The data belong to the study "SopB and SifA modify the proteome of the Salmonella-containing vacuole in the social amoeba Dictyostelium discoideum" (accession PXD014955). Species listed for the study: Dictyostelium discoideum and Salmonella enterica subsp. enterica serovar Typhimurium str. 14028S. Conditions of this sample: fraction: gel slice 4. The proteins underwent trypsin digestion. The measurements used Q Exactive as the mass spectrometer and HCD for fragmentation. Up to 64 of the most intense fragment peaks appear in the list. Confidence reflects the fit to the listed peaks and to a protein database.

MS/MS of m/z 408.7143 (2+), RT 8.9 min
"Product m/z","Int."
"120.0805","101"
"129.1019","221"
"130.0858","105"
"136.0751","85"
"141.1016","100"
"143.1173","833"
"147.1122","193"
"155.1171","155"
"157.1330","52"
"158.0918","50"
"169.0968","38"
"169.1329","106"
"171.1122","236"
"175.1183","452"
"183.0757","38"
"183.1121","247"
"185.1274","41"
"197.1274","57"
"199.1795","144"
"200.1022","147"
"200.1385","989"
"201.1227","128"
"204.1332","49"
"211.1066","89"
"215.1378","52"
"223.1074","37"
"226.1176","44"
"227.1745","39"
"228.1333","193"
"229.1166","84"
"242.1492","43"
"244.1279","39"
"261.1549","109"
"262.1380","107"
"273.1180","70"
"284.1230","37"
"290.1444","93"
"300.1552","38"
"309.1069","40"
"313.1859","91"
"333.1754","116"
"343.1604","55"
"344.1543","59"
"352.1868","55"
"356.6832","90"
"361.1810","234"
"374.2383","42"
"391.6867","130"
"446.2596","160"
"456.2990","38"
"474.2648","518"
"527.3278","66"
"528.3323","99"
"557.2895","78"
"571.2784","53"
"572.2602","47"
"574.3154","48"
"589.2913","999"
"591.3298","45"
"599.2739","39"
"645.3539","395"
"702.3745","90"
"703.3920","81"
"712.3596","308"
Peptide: NLDLADR
Probability: 0.99
Runners-up: nothing close
Mass error: +0.4 ppm
Share of listed intensity explained: 45%
Cleavages seen: 6 of 6
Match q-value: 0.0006
Protein match: Tetratricopeptide-like helical domain-containing protein (DDB_G0275075, Q869X1)
Protein positions: 442-448
Observed mass: 815.414 Da
Stretches of unproven order: none
Annotation:
- 157.1330: LA-CO internal
- 158.0918: y1-NH3
- 175.1183: y1
- 185.1274: LA internal
- 200.1385: a2
- 201.1227: LD-CO internal
- 211.1066: b2-NH3
- 228.1333: b2
- 229.1166: LD internal
- 273.1180: y2-NH3
- 290.1444: y2
- 300.1552: DLA internal
- 343.1604: b3
- 344.1543: y3-NH3
- 361.1810: y3
- 474.2648: y4
- 571.2784: y5-H2O
- 572.2602: y5-NH3
- 589.2913: y5
- 702.3745: y6